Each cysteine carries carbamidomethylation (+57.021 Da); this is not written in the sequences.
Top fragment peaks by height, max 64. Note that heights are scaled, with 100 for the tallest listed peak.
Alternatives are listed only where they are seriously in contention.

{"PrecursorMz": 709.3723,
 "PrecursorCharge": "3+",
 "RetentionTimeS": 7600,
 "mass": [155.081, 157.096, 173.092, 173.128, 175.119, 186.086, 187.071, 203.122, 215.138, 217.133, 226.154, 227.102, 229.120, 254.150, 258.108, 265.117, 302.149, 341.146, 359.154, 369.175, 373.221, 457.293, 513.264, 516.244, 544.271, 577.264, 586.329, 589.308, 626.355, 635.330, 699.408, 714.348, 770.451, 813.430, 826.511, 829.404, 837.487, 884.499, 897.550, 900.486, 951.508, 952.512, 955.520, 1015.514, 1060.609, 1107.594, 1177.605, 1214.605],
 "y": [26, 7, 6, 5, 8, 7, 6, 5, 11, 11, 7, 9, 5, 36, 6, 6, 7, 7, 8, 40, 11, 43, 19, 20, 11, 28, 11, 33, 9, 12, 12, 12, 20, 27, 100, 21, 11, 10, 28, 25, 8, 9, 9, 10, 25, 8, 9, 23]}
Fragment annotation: {"175.119": "y1 +R", "457.293": "y4 +PGK", "586.329": "y5 +E", "699.408": "y6 +I", "770.451": "y7 +A", "884.499": "y8 +N", "955.520": "y9 +A", "1214.605": "y12 +GSD", "155.081": "b2 +PG", "254.150": "b3 +V", "714.348": "b8", "813.430": "b9 +V", "951.508": "b11-H2O", "226.154": "a3", "359.154": "internal-VGSD", "952.512": "b11-H2O M+1"}
Interpretation: PGVANAFGVVGSDANAIEPGKR - almost certain
Calculated monoisotopic mass: 2125.0916 Da
Error: +1.6 ppm
Species: Pseudomonas aeruginosa
Neutral mass: 2125.095 Da
Order not fixed by the main ion series: P1-G2, A4-G8, G11-D13, P19-K21

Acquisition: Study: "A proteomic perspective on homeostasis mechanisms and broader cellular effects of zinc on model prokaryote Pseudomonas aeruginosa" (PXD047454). The sample under study is from Pseudomonas aeruginosa PAO1. Experimental condition: material: cells; medium: M9 minimal medium; time: 16 h (mid-log phase). The sample was digested using trypsin. Data were collected on Q Exactive.